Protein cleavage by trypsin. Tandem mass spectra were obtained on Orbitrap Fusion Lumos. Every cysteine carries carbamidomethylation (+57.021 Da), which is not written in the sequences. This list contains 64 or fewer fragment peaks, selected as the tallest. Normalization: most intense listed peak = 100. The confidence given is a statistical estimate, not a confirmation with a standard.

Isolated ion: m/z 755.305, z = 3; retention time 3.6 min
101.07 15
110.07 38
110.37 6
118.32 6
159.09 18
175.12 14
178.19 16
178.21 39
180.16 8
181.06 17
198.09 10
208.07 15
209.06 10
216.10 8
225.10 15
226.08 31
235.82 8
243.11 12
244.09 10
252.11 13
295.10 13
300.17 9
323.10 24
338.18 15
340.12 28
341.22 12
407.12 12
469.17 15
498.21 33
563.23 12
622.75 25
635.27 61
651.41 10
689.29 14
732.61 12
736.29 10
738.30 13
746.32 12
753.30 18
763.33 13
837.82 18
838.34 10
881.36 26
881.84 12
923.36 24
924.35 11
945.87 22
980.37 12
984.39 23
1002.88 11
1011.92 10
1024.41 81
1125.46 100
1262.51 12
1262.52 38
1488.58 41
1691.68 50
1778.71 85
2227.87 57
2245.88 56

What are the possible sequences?
* QNNESWENHTTCQHCYR, firm

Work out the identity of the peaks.
175.12 (y1) | 338.18 (y2) | 498.21 (y3) | 635.27 (y4) | 763.33 (y5) | 923.36 (y6) | 1024.41 (y7) | 1125.46 (y8) | 563.23 (y8²⁺) | 1262.52 (y9) | 753.30 (y11²⁺) | 1691.68 (y12) | 1778.71 (y13) | 243.11 (b2) | 622.75 (y9-H2O²⁺) | 1488.58 (y11-NH3) | 837.82 (y12-NH3²⁺) | 881.36 (y13-NH3²⁺) | 945.87 (y14-NH3²⁺) | 1002.88 (y15-NH3²⁺) | 225.10 (b2-H2O) | 226.08 (b2-NH3) | 340.12 (b3-NH3) | 469.17 (b4-NH3) | 984.39 (b8-H2O) | 101.07 (a1) | 216.10 (NE-CO internal) | 244.09 (NE internal) | 252.11 (NH internal) | 110.07 (Imm-H) | 159.09 (Imm-W)

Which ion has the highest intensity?
That's y8 at m/z 1125.46, in other words the last 8 residues (TTCQHCYR), charge 1+.

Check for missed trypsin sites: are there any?
No missed sites.

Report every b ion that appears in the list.
b2.